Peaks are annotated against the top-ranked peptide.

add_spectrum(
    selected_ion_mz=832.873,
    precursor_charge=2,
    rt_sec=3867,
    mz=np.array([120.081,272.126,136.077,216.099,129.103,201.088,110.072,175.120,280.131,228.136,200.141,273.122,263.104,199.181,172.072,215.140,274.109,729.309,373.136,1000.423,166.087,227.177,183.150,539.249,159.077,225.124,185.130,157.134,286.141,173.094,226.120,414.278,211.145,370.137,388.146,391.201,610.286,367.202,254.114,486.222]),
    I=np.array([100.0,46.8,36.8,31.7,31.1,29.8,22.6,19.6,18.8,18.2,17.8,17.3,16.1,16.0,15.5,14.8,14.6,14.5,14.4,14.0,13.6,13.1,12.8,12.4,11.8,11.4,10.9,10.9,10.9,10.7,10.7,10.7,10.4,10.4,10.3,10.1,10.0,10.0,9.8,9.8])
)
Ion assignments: imm F at 120.08 | b3 at 272.13 | b2 at 201.09 | y2 at 280.13 | internal NTG at 273.12 | y2-NH3 at 263.10 | internal DAN(+0.98)A at 373.14 | b11 at 1000.42 | y1 at 166.09 | b6-H2O at 539.25 | internal LGD at 286.14 | a2 at 173.09 | b7-H2O at 610.29 | b4-H2O at 367.20 | b3-H2O at 254.11
Best candidate: EAALGDAN(+0.98)ADAINTGNF (0.80); alternatively EAALGDANADAIN(+0.98)TGNF (0.05); alternatively something unlisted (0.15)
Neutral mass: 1663.731 Da

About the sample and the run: Peptides were generated by digestion with trypsin. Fragment ions were generated by HCD.